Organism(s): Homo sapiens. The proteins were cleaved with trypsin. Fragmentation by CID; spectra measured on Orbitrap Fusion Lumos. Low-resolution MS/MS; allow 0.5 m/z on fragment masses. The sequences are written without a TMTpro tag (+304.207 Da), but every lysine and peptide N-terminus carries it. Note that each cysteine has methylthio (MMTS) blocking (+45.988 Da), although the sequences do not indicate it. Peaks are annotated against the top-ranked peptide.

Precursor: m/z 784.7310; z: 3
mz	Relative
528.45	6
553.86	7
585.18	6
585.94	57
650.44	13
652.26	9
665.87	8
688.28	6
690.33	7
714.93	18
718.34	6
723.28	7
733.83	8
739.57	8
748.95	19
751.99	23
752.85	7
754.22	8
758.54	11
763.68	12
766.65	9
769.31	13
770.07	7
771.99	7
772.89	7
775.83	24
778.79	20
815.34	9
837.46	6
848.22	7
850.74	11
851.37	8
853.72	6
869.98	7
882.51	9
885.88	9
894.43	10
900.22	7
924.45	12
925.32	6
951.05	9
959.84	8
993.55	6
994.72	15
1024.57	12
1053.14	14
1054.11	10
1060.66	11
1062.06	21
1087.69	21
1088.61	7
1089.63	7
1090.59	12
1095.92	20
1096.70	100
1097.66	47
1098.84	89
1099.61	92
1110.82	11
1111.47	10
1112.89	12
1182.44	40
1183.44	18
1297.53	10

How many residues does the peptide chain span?
The peptide is 16 residues long.

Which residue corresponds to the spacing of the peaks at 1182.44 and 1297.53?
The gap comes to 115.09. The residue that fits is aspartate (D), residue mass 115.03.

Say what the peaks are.
652.26 y6, 723.28 y7, 837.46 y8, 924.45 y9, 1182.44 y11, 1297.53 y12, 528.45 b4^2+, 585.94 b5^2+, 650.44 b6^2+, 714.93 b7^2+, 758.54 b8^2+, 815.34 b9^2+, 894.43 b11^2+, 959.84 b12^2+, 951.05 b12-H2O^2+, 778.79 precursor-H2O^3+, 925.32 y9 13C, 1183.44 y11 13C

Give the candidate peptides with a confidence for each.
1) GKNFDEESNASMSTAR (99%)

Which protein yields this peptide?
Chromodomain-helicase-DNA-binding protein 7 (CHD7, Q9P2D1), residues 2265 to 2280.